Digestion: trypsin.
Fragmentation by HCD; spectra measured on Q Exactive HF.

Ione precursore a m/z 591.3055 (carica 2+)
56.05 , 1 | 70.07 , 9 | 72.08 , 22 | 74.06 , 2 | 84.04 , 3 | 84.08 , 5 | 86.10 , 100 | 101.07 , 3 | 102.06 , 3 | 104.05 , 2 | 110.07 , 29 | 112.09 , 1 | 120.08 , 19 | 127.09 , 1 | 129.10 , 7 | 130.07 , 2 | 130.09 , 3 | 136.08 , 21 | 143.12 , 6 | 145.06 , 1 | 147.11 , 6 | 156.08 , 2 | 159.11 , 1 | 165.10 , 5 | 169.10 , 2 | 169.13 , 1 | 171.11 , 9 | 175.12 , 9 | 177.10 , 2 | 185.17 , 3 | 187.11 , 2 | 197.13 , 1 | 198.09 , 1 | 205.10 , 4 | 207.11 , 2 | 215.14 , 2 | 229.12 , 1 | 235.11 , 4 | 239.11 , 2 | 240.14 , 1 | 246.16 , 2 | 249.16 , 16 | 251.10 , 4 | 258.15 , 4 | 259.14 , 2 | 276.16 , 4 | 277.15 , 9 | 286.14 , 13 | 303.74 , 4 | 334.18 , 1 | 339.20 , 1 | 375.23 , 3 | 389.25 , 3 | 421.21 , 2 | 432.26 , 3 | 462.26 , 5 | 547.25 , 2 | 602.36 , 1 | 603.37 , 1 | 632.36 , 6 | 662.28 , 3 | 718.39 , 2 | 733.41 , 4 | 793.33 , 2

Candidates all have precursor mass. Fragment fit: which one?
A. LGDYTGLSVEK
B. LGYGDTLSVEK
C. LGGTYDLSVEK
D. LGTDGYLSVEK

A fits best.

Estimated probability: 0.99
Matched peaks:
- immonium V, 72.08
- immonium T, 74.06
- immonium E-H2O, 84.04
- immonium K-NH3, 84.08
- immonium L/I, 86.10
- immonium E, 102.06
- y1-H2O, 129.10
- y1-NH3, 130.09
- immonium Y, 136.08
- a2, 143.12
- y1, 147.11
- internal-SV-CO, 159.11
- internal-SV-H2O, 169.10
- b2, 171.11
- internal-SV, 187.11
- internal-VE, 229.12
- a3, 258.15
- y2, 276.16
- b3, 286.14
- y3, 375.23
- y4, 462.26
- y6, 632.36
- y7, 733.41